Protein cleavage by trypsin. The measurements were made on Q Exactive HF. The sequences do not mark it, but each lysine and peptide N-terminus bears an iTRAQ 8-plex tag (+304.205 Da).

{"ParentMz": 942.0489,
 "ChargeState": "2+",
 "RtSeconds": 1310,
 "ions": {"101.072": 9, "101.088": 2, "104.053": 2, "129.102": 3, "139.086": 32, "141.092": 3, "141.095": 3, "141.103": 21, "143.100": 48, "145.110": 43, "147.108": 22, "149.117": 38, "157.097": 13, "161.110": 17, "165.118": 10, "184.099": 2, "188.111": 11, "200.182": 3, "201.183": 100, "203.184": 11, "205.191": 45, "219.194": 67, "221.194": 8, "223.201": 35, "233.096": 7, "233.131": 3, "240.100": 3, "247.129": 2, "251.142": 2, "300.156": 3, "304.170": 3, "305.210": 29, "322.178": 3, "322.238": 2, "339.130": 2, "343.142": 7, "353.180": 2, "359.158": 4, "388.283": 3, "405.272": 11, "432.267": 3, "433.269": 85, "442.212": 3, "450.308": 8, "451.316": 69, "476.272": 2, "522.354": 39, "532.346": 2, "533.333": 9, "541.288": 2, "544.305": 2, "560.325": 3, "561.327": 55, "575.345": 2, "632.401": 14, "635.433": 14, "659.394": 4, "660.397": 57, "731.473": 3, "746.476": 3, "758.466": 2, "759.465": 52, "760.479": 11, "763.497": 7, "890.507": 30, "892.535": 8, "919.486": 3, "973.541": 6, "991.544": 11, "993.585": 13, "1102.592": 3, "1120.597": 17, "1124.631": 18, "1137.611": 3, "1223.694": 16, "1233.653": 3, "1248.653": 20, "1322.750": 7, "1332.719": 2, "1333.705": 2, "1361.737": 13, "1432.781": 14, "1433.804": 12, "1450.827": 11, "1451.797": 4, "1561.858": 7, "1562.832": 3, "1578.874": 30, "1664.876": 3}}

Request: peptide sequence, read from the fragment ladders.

For precursor m/z 942.0489 and charge 2+: neutral mass 1882.083 Da.

y ladder, read from the C-terminal end, beginning with water plus a proton (19.018):
y1 451.316: +432.298 = K(+304.21)
y2 522.354: +71.038 = A
y3 635.433: +113.079 = L/I
y4 763.497: +128.064 = Q
y5 892.535: +129.038 = E
y6 993.585: +101.050 = T
y7 1124.631: +131.046 = M
y8 1223.694: +99.063 = V
y9 1322.750: +99.056 = V
y10 1450.827: +128.077 = Q
Step from the final y ion to the whole peptide (MH+): 432.26 = Q with the terminal +304.21

b ladder, read from the N-terminal end, beginning with a proton (1.007):
b1 433.269: +432.262 = Q with the terminal +304.21
b2 561.327: +128.058 = Q
b3 660.397: +99.070 = V
b4 759.465: +99.068 = V
b5 890.507: +131.042 = M
b6 991.544: +101.037 = T
b7 1120.597: +129.053 = E
b8 1248.653: +128.056 = Q
b9 1361.737: +113.084 = L/I
b10 1432.781: +71.044 = A
What is left from the last b ion to MH+ less water: 432.30 = K(+304.21)

Result: QQVVMTEQLAK, 1882.081 Da (calculated). These steps cannot tell L from I.

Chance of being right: 99%
Annotation: 101.072 Q immonium; 104.053 M immonium; 233.096 int MT; 305.210 cleaved tag; 359.158 int TEQ; 405.272 a1; 433.269 b1; 451.316 y1; 522.354 y2; 533.333 a2; 544.305 b2-NH3; 561.327 b2; 632.401 a3; 635.433 y3; 660.397 b3; 731.473 a4; 746.476 y4-NH3; 759.465 b4; 763.497 y4; 890.507 b5; 892.535 y5; 973.541 b6-H2O; 991.544 b6; 993.585 y6; 1102.592 b7-H2O; 1120.597 b7; 1124.631 y7; 1223.694 y8; 1248.653 b8; 1322.750 y9; 1361.737 b9; 1432.781 b10; 1433.804 y10-NH3; 1450.827 y10